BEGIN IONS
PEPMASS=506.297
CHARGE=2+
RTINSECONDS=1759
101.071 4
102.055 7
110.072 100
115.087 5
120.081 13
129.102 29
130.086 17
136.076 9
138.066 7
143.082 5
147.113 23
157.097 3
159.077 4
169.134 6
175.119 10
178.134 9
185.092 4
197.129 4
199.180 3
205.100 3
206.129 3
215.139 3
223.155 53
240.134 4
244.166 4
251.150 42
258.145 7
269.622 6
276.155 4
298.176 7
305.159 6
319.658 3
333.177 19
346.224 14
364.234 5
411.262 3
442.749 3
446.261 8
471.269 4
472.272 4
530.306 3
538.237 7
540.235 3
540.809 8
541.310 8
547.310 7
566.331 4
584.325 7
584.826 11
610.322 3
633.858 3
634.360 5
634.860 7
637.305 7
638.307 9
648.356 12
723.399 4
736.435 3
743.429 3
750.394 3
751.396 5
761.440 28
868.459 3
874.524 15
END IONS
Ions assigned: 102.055 -> imm E; 110.072 -> imm H; 129.102 -> y1-H2O; 130.086 -> y1-NH3; 147.113 -> y1; 197.129 -> internal-LT-H2O; 215.139 -> internal-LT; 223.155 -> a2; 251.150 -> b2; 258.145 -> y2-H2O; 276.155 -> y2; 333.177 -> y3; 346.224 -> b3-H2O; 364.234 -> b3; 446.261 -> y4; 547.310 -> y5; 566.331 -> b5; 648.356 -> y6; 736.435 -> b7; 743.429 -> y7-H2O; 761.440 -> y7; 874.524 -> y8
Interpretation: HLLTTLGEK (0.99)
Chemical formula: C45H78N12O14
Calculated monoisotopic mass: 1010.5760 Da
Matched intensity: 64%
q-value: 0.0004
Neutral mass: 1010.579 Da

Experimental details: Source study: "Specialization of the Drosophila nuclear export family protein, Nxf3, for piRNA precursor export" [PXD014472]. The sample was taken from Drosophila melanogaster. The sample: strain: w1118; material: ovary; genotype: wild type (control); time: 3-5 days old; treatment: Nxf3 immunoprecipitation; extract: anti-Nxf3 immunoprecipitate, on-bead trypsin digest. Peptides were produced with trypsin as the protease. For these measurements the instrument was Q Exactive HF and fragmentation was done by HCD.